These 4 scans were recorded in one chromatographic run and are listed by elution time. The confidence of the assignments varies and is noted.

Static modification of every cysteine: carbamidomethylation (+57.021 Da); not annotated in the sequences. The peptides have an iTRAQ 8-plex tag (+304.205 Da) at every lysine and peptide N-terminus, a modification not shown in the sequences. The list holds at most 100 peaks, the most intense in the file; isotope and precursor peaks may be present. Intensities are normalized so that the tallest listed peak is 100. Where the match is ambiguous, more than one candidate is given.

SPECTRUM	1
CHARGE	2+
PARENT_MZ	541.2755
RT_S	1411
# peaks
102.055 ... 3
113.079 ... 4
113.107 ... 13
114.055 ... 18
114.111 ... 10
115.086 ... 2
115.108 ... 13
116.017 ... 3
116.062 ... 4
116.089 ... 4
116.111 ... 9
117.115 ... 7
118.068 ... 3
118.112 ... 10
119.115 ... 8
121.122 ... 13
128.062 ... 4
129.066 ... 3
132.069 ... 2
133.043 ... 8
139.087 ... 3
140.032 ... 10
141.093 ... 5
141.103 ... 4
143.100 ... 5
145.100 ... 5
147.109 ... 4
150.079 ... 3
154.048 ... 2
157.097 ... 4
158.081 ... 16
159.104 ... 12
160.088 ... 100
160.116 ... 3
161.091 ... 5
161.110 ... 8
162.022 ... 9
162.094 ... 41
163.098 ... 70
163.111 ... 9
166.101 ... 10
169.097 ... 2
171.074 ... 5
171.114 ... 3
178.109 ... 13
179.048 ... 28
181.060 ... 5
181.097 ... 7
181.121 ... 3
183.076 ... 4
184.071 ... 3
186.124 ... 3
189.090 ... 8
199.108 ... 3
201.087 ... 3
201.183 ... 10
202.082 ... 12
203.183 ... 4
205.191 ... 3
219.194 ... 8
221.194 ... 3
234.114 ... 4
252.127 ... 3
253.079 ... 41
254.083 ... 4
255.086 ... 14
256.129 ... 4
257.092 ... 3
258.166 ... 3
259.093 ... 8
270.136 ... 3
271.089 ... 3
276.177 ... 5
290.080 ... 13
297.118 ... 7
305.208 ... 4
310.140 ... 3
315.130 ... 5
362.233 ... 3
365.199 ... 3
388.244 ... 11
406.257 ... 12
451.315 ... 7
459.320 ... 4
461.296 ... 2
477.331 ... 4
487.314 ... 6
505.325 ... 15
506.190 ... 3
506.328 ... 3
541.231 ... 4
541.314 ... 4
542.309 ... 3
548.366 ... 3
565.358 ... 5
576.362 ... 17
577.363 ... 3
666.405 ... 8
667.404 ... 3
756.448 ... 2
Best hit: TVAPTEC [tentative, 55%]
Peak labels: 179.048 -> y1, 506.190 -> y4, 406.257 -> b1, 505.325 -> b2, 576.362 -> b3, 290.080 -> y2-H2O, 487.314 -> b2-H2O, 756.448 -> b5-H2O, 477.331 -> a2, 548.366 -> a3, 102.055 -> Imm-E, 133.043 -> Imm-C(cam), 305.208 -> tag ion, 113.107 -> reporter ion, 114.111 -> reporter ion, 115.108 -> reporter ion, 116.111 -> reporter ion, 117.115 -> reporter ion, 118.112 -> reporter ion, 119.115 -> reporter ion, 121.122 -> reporter ion, 506.328 -> b2 13C, 577.363 -> b3 13C

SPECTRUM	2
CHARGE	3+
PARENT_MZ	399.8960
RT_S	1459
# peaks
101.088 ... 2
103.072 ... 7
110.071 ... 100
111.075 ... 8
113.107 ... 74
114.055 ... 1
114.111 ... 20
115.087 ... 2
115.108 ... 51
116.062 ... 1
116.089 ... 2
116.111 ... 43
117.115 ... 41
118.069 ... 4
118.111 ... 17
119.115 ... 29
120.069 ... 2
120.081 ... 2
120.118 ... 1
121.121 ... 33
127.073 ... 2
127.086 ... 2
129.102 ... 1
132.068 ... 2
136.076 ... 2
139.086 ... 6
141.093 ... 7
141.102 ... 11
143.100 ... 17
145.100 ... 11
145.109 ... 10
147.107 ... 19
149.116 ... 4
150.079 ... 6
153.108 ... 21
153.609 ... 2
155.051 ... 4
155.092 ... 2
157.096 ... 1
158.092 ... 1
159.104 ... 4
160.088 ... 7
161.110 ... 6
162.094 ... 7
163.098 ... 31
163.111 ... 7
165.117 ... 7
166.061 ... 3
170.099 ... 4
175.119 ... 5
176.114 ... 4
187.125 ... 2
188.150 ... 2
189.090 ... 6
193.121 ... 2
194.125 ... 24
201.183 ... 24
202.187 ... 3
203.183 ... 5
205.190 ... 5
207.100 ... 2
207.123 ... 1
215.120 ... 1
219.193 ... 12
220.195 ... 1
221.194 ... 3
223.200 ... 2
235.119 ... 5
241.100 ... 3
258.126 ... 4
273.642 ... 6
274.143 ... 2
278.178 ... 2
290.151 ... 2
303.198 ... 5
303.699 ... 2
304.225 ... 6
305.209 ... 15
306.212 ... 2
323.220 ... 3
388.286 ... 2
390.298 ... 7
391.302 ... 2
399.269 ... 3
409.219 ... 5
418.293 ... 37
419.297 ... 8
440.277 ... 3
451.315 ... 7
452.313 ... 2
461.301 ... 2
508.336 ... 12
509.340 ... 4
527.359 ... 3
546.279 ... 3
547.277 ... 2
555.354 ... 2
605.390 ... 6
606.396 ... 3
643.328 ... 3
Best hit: LHPHFSR [leaning, 75%]
Peak labels: 175.119 -> y1, 409.219 -> y3, 546.279 -> y4, 273.642 -> y4 2+, 643.328 -> y5, 418.293 -> b1, 555.354 -> b2, 278.178 -> b2 2+, 158.092 -> y1-NH3, 390.298 -> a1, 527.359 -> a2, 110.071 -> Imm-H, 305.209 -> tag ion, 113.107 -> reporter ion, 114.111 -> reporter ion, 115.108 -> reporter ion, 116.111 -> reporter ion, 117.115 -> reporter ion, 118.111 -> reporter ion, 119.115 -> reporter ion, 120.118 -> reporter ion, 121.121 -> reporter ion, 111.075 -> Imm-H 13C, 274.143 -> y4 2+ 13C, 306.212 -> tag ion 13C, 391.302 -> a1 13C, 419.297 -> b1 13C, 547.277 -> y4 13C

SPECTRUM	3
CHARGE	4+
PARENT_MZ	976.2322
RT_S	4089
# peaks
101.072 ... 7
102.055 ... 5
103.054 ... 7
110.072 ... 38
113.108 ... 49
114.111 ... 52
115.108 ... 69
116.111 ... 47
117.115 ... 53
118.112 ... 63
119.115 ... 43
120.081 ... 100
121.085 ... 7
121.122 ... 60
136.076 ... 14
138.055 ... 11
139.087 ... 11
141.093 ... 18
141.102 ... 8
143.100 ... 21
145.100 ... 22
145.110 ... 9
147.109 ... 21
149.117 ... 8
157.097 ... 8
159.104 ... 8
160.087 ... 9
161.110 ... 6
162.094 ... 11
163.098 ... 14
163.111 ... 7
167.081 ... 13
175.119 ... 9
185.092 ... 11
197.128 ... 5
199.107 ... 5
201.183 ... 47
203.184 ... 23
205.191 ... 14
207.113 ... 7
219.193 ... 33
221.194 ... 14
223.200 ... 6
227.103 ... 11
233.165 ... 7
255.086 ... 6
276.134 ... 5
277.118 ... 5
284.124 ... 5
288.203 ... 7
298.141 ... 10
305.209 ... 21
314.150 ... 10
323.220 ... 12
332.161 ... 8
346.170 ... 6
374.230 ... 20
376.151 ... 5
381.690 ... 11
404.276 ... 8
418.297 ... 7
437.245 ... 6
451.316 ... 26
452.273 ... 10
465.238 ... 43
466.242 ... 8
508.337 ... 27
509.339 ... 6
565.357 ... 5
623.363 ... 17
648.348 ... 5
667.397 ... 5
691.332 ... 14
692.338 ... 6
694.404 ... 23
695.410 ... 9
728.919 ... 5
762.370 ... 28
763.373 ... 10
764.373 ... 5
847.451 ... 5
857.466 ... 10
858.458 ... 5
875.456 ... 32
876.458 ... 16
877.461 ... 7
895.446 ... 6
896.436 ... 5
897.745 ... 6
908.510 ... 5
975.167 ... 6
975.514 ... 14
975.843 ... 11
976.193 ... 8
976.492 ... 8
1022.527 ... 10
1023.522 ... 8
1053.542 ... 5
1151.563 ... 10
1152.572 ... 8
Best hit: FLEPFDIDDHQQVHCPYDQLQIYAN(deam)GK via the M+2 peak [leaning, 80%]
Peak labels: 451.316 -> y1, 508.337 -> y2, 623.363 -> y3, 857.466 -> y5, 452.273 -> b1, 565.357 -> b2, 694.404 -> b3, 1053.542 -> b6, 895.446 -> b12 2+, 101.072 -> Imm-Q, 102.055 -> Imm-E, 110.072 -> Imm-H, 136.076 -> Imm-Y, 305.209 -> tag ion, 113.108 -> reporter ion, 114.111 -> reporter ion, 115.108 -> reporter ion, 116.111 -> reporter ion, 117.115 -> reporter ion, 118.112 -> reporter ion, 119.115 -> reporter ion, 121.122 -> reporter ion, 509.339 -> y2 13C, 695.410 -> b3 13C

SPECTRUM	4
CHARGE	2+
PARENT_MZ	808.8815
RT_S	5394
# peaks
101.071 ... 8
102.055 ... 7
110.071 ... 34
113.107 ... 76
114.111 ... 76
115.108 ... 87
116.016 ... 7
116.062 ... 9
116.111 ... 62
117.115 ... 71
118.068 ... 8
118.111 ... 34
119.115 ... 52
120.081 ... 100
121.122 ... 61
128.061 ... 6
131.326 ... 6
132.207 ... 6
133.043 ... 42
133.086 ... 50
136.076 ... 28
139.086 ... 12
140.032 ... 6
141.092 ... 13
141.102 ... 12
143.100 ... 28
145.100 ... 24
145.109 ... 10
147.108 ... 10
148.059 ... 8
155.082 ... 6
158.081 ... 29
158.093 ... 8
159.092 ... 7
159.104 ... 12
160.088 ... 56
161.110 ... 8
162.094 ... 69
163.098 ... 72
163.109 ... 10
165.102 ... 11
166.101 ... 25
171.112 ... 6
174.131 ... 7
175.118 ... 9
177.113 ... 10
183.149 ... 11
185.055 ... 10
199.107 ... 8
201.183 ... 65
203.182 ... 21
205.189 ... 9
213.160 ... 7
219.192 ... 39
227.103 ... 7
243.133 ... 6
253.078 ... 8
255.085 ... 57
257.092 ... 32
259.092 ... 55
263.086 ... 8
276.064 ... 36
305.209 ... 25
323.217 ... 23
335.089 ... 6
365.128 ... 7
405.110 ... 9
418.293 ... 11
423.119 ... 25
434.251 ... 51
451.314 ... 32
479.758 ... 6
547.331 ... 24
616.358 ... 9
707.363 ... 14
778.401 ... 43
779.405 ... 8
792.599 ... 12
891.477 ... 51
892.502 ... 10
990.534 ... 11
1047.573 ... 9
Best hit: EICALVGFCDE [confident, 99%]
Peak labels: 148.059 -> y1, 263.086 -> y2, 423.119 -> y3, 434.251 -> b1, 547.331 -> b2, 707.363 -> b3, 778.401 -> b4, 891.477 -> b5, 1047.573 -> b7, 405.110 -> y3-H2O, 102.055 -> Imm-E, 133.043 -> Imm-C(cam), 305.209 -> tag ion, 113.107 -> reporter ion, 114.111 -> reporter ion, 115.108 -> reporter ion, 116.111 -> reporter ion, 117.115 -> reporter ion, 118.111 -> reporter ion, 119.115 -> reporter ion, 121.122 -> reporter ion, 779.405 -> b4 13C

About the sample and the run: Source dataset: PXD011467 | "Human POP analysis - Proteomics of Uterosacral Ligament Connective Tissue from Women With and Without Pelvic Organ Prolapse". Organism of origin: Homo sapiens. Recorded for this sample: material: uterosacral ligament connective tissue. Protease for the digest: trypsin. The measurements were made on Q Exactive.